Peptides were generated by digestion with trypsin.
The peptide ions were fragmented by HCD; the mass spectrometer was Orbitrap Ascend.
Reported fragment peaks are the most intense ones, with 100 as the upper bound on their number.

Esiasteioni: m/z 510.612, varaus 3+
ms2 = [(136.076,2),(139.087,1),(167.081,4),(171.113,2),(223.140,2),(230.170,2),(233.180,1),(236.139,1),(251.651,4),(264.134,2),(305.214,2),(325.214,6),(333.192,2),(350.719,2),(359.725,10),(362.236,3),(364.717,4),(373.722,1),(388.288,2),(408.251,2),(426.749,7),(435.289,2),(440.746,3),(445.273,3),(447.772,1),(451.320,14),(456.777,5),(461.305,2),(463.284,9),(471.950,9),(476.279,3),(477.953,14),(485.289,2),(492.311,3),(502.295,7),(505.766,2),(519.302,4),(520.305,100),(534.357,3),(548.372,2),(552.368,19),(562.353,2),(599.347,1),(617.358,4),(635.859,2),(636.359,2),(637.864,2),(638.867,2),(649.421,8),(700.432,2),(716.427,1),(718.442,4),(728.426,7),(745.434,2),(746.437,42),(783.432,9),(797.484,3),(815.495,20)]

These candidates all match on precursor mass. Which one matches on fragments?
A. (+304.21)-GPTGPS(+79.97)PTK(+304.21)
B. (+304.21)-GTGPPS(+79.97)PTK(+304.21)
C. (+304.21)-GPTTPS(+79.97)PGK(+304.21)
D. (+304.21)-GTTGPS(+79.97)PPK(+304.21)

(+304.21)-GTGPPS(+79.97)PTK(+304.21), choice B.

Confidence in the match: 99%
Marked peaks: 305.214 (tag ion) | 325.214 (y3 2+) | 359.725 (y4-H3PO4 2+) | 362.236 (b1) | 408.251 (y5-H3PO4 2+) | 435.289 (a2) | 445.273 (b2-H2O) | 451.320 (y1) | 456.777 (y6-H3PO4 2+) | 463.284 (b2) | 477.953 (prec-H3PO4 3+) | 485.289 (y7-H3PO4 2+) | 492.311 (a3) | 502.295 (b3-H2O) | 505.766 (y6 2+) | 520.305 (b3) | 534.357 (y2-H2O) | 552.368 (y2) | 599.347 (b4-H2O) | 617.358 (b4) | 649.421 (y3) | 718.442 (y4-H3PO4) | 783.432 (b6-H3PO4) | 815.495 (y5-H3PO4)